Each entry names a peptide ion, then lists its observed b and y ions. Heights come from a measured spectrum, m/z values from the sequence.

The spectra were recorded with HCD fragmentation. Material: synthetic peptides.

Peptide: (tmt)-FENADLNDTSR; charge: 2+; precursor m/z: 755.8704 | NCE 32
175.119 30 y(1)
262.151 7 y(2)
363.199 93 y(3)
377.239 23 b(1)
478.226 5 y(4)
506.281 24 b(2)
592.269 4 y(5)
620.324 17 b(3)
691.361 14 b(4)
705.353 76 y(6)
806.388 100 b(5)
820.380 8 y(7)
891.417 7 y(8)
919.472 17 b(6)
1005.460 19 y(9)
1033.515 11 b(7)
1134.502 19 y(10)
1148.542 44 b(8)
1249.590 4 b(9)
1336.622 13 b(10)

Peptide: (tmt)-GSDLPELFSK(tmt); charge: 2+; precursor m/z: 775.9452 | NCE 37
287.192 5 b(1)
374.224 5 b(2)
376.276 13 y(1)
463.308 19 y(2)
489.251 100 b(3)
602.335 29 b(4)
610.376 16 y(3)
699.387 3 b(5)
723.460 13 y(4)
828.430 18 b(6)
852.503 4 y(5)
941.514 11 b(7)
949.556 36 y(6)
1062.640 17 y(7)
1088.583 7 b(8)
1175.615 2 b(9)
1177.667 2 y(8)
1264.699 2 y(9)

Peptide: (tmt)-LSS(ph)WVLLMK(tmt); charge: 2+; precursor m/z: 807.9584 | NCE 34
343.254 100 b(1)
376.276 87 y(1)
430.286 46 b(2)
507.316 91 y(2)
620.400 71 y(3)
733.484 85 y(4)
832.553 36 y(5)
882.432 18 b(5)
995.516 11 b(6)
1018.632 39 y(6)
1108.600 9 b(7)
1239.641 4 b(8)

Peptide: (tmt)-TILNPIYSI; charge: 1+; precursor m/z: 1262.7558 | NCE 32
219.134 1 y(2)
331.218 24 b(1)
382.197 3 y(3)
444.302 47 b(2)
557.386 52 b(3)
592.334 7 y(5)
671.429 100 b(4)
768.482 18 b(5)
881.566 31 b(6)
1044.629 14 b(7)
1131.661 6 b(8)

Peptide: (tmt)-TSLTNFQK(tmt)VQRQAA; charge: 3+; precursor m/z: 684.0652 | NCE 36
331.218 50 b(1)
445.252 25 y(4)
573.310 25 y(5)
632.382 50 b(4)
652.885 50 y(9)^2+
672.379 50 y(6)
689.908 100 b(8)^2+
739.443 50 b(9)^2+
746.425 50 b(5)
803.472 50 b(10)^2+
860.489 50 y(13)^2+

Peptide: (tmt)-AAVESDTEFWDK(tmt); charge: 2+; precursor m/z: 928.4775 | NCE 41
301.207 82 b(1)
372.244 100 b(2)
376.276 86 y(1)
471.313 43 b(3)
491.303 20 y(2)
600.355 32 b(4)
677.382 17 y(3)
687.387 9 b(5)
802.414 39 b(6)
824.450 11 y(4)
903.462 9 b(7)
953.493 3 y(5)
1032.505 19 b(8)
1054.541 5 y(6)
1169.568 2 y(7)
1179.573 3 b(9)
1256.600 2 y(8)
1480.679 1 b(11)
1555.748 1 y(11)

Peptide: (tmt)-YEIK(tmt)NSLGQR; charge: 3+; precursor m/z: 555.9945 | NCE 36
175.119 100 y(1)
303.178 5 y(2)
360.199 14 y(3)
393.234 28 b(1)
473.283 11 y(4)
496.813 45 b(4)^2+
516.312 14 y(7)^2+
522.276 58 b(2)
553.834 50 b(5)^2+
560.315 15 y(5)
572.854 44 y(8)^2+
597.350 97 b(6)^2+
635.360 16 b(3)
637.375 43 y(9)^2+
653.892 66 b(7)^2+
674.358 21 y(6)
682.403 63 b(8)^2+
746.432 98 b(9)^2+
1031.616 4 y(7)